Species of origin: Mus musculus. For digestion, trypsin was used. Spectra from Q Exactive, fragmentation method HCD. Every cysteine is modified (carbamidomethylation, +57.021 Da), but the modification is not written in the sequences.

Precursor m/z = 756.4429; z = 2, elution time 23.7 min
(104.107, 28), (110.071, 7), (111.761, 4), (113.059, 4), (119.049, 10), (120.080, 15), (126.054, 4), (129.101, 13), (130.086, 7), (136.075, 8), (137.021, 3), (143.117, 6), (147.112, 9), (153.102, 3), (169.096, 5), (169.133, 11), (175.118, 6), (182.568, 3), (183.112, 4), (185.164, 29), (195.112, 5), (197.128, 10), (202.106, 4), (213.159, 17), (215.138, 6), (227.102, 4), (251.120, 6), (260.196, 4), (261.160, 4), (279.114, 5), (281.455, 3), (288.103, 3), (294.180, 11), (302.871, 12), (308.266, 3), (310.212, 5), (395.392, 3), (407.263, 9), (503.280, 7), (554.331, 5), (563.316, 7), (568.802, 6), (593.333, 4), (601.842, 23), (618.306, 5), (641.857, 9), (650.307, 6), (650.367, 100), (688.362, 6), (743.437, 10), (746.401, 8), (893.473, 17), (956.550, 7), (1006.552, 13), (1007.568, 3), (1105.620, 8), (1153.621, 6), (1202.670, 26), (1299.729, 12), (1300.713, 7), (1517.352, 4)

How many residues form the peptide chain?
13 residues long.

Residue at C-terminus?
K = lysine.

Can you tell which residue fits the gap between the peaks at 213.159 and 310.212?
The gap amounts to 97.053; the matching residue is proline (P) at residue mass 97.053.

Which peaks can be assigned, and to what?
147.112 y1; 260.196 y2; 503.280 y4; 618.306 y5; 746.401 y6; 893.473 y7; 1006.552 y8; 1105.620 y9; 1202.670 y10; 601.842 y10++; 1299.729 y11; 650.367 y11++; 213.159 b2; 310.212 b3; 407.263 b4; 129.101 y1-H2O; 130.086 y1-NH3; 593.333 y10-NH3++; 641.857 y11-NH3++; 185.164 a2; 169.133 PV-CO internal; 195.112 PP internal; 197.128 PV internal; 261.160 IF internal; 294.180 PPV internal; 554.331 PPVIF internal; 120.080 Imm-F

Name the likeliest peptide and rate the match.
VLPPVIFKDENLK
Chance of being right: 99%
Not ruled out: none close

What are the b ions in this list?
b2, b3 and b4.

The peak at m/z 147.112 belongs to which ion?
Ion y1 is the peak at m/z 147.112: the last residue (K), charge 1+.

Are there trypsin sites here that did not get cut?
1 found, after K8.